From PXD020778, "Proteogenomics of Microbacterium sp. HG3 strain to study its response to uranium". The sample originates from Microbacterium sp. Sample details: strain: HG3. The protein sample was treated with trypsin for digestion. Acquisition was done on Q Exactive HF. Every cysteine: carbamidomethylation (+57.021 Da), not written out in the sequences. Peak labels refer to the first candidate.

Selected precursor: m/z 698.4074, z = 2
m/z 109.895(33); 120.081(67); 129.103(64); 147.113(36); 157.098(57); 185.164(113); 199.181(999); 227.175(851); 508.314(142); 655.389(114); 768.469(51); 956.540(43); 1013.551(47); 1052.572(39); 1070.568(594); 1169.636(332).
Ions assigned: 120.081 is Imm-F; 129.103 is y_1-H2O; 147.113 is y_1; 157.098 is int(VG); 199.181 is a_2; 227.175 is b_2; 508.314 is y_4; 655.389 is y_5; 768.469 is y_6; 956.540 is y_8; 1013.551 is y_9; 1052.572 is y_10-H2O; 1070.568 is y_10; 1169.636 is y_11
Putative peptide: ILVGGGMLFTFLK (prob. 99%)
PTMs: none
Precursor mass error: +0.5 ppm
Matched intensity: 96%
Bonds covered: 8 of 12
Measured neutral mass: 1394.800 Da